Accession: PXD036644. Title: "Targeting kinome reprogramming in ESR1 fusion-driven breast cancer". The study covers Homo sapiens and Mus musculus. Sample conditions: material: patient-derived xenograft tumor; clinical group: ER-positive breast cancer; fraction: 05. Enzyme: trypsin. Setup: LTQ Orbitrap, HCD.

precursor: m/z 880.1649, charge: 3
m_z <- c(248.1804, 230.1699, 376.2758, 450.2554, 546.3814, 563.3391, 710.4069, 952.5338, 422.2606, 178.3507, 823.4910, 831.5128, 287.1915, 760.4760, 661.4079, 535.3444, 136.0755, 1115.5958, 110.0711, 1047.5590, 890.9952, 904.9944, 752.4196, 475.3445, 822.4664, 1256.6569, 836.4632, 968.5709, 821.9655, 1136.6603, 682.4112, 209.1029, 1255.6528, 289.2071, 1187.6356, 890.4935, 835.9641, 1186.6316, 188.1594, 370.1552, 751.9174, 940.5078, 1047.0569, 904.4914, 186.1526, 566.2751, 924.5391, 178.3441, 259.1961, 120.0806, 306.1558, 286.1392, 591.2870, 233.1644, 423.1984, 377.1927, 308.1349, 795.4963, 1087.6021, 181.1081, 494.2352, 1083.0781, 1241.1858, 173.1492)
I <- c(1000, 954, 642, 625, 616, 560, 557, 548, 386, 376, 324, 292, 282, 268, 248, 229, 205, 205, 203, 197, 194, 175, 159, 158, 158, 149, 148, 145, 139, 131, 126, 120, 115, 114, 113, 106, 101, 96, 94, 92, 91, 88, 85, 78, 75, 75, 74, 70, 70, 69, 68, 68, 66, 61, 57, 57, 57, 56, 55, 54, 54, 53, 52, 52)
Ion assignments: 376.28 (y(1)); 475.34 (y(2)); 546.38 (y(3)); 661.41 (y(4)); 760.48 (y(5)); 831.51 (y(6)); 968.57 (y(7)); 1136.66 (y(9)); 904.49 (b(14)²⁺); 1047.06 (b(17)²⁺); 286.14 (int(AVD)); 306.16 (int(PAH)); 377.19 (int(PAHA)); 423.20 (int(HAVD)); 591.29 (int(PAHAVD)); 110.07 (imm(H)); 120.08 (imm(F)); 136.08 (imm(Y)); 230.17 (whole tag); 1047.56 (b(17)²⁺ M+1)
Best hit: TK(+229.16)GYIFLEYASPAHAVDAVK(+229.16) [90%]
Mods: a TMT 6/10/11-plex tag on K2 and a TMT 6/10/11-plex tag on K20; Calculated monoisotopic mass: 2637.4572 Da; Explained intensity: 36%; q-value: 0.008